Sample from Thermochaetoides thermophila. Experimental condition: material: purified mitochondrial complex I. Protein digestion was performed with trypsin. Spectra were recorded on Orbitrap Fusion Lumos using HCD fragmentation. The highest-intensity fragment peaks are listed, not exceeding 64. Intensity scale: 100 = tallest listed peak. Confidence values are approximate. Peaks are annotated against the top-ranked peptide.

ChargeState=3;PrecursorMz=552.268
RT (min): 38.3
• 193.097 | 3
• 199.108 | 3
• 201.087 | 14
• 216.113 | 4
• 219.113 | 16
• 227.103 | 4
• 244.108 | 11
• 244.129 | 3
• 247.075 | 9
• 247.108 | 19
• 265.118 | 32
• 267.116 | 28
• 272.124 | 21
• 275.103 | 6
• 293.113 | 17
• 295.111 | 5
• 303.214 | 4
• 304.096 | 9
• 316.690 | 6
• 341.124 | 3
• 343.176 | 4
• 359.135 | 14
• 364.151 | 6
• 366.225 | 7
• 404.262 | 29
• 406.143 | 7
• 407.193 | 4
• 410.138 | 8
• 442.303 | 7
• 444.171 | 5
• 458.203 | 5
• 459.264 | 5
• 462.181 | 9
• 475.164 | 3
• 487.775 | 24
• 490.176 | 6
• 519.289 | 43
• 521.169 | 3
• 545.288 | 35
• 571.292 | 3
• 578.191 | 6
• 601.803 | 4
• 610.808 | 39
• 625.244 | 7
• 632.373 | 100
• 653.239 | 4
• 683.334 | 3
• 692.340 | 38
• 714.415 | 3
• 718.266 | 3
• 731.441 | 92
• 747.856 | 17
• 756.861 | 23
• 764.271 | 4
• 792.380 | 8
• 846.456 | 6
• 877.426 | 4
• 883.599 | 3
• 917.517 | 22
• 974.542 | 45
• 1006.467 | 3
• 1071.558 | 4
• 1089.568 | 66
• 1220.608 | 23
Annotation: 201.09 internal AE; 216.11 internal GW-CO; 244.11 internal GW; 244.13 a3; 247.08 internal MD; 265.12 internal EY-CO; 267.12 internal YM-CO; 272.12 b3; 275.10 internal EY-H2O; 293.11 internal EY; 295.11 internal YM; 303.21 y2; 304.10 internal MDG; 316.69 y5^2; 343.18 internal GWV; 359.14 internal DGW; 364.15 internal AEY; 366.23 y6^2; 404.26 y3; 410.14 internal YMD; 458.20 internal DGWV; 459.26 y7^2; 487.78 y8^2; 490.18 internal MDGW; 519.29 y4; 545.29 y9^2; 601.80 y10-H2O^2; 610.81 y10^2; 632.37 y5; 683.33 y11-H2O^2; 692.34 y11^2; 714.42 y6-NH3; 731.44 y6; 747.86 y12-H2O^2; 756.86 y12^2; 792.38 y13^2; 917.52 y7; 974.54 y8; 1071.56 y9-H2O; 1089.57 y9; 1220.61 y10
Rank 1: AAEYMDGWVLDTKR
Probability correct: 0.99
Elemental formula: C73H111N19O23S | Theoretical neutral mass: 1653.7821 Da | Intensity explained: 87% | Backbone bonds with an ion: 12 of 13 | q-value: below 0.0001 | From protein: Uncharacterized protein (CTHT_0014760, G0S1T6) | Residues: 190-203 | Taxon: Chaetomium thermophilum